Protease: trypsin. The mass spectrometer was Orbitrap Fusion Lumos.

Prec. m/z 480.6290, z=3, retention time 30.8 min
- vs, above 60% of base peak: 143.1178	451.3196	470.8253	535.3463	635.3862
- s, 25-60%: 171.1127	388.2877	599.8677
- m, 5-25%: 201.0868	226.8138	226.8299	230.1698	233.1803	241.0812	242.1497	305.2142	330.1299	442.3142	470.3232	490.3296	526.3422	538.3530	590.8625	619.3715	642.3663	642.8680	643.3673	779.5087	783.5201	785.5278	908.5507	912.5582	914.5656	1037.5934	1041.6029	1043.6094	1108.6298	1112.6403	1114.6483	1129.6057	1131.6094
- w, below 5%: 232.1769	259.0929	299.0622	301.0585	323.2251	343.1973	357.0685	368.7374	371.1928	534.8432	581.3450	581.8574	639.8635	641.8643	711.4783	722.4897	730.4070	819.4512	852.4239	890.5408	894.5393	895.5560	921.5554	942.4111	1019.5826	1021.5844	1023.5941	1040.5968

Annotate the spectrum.
y1+ +K(tmtpro): 451.3196
y2++ +K(tmtpro): 442.3142
y3++ +G: 470.8253
y4++ +E: 535.3463
y5++ +E: 599.8677
y6++ +A: 635.3862
b2+ +AV: 171.1127
b3+ +A: 242.1497
b4+ +E: 371.1928
y4-H2O++: 526.3422
y5-H2O++: 590.8625
a2+: 143.1178
a4+: 343.1973
int. AE: 201.0868
int. EE-H2O: 241.0812
int. EE: 259.0929
int. AEE: 330.1299
int. GK(tmtpro): 490.3296
int. EGK(tmtpro): 619.3715
intact tag: 305.2142

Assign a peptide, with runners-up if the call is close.
  AVAEEGK(tmtpro)K(tmtpro)	99%

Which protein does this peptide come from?
Disulfide interchange protein (Bd0789, Q6MPQ8), residues 67 to 74.

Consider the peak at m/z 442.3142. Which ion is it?
m/z: 442.3142 | Ion: y2++ | Description: the last 2 residues (KK), charge 2+

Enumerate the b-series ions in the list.
b2, b3 and b4.

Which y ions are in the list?
y1, y2, y3, y4, y5 and y6.